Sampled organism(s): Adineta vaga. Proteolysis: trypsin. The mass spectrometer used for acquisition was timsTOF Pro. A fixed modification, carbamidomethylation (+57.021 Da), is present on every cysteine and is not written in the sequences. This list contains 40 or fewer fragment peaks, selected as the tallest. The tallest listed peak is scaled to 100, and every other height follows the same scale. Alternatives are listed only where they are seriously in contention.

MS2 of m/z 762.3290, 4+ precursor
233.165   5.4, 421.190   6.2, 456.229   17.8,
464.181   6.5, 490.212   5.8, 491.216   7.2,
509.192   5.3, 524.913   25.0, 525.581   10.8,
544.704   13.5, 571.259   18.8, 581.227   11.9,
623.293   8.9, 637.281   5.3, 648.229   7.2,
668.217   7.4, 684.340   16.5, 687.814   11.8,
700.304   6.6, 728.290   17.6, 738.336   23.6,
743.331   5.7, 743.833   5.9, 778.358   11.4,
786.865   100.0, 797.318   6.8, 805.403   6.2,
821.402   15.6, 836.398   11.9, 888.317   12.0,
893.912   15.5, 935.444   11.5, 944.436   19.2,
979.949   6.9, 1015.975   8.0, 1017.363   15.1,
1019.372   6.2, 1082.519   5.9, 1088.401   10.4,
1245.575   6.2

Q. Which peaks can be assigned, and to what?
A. {"y4": 456.229, "y5 +D": 571.259, "y6 +L": 684.340, "y7 +H": 821.402, "y8 +N": 935.444, "y9 +F": 1082.519, "y10 +Y": 1245.575, "y10 2+": 623.293, "y11 2+ +E": 687.814, "y12 2+ +T": 738.336, "y13 2+ +P": 786.865, "y13 3+": 524.913, "y14 2+ +V": 836.398, "y15 2+ +D": 893.912, "y16 2+ +T": 944.436, "y17 2+ +A": 979.949, "b3 +FLC": 421.190, "b4 +C": 581.227, "b5 +F": 728.290, "b6 +C": 888.317, "b7 +E": 1017.363, "b8 +A": 1088.401, "y13-NH3 2+": 778.358, "a2": 233.165, "int PTEY": 491.216}

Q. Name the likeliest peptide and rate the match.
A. FLCCFCEAATDVPTEYFNHLDHSGR
Confidence: 99%
Not ruled out: none

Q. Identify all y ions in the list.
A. y4, y5, y6, y7, y8, y9, y10, y11, y12, y13, y14, y15, y16 and y17.

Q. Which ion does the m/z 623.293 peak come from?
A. That peak, m/z 623.293, is y10 2+: the last 10 residues (YFNHLDHSGR), charge 2+.

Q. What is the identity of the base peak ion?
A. That peak, m/z 786.865, is y13 2+: the last 13 residues (PTEYFNHLDHSGR), charge 2+.

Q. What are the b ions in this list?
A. b3, b4, b5, b6, b7 and b8.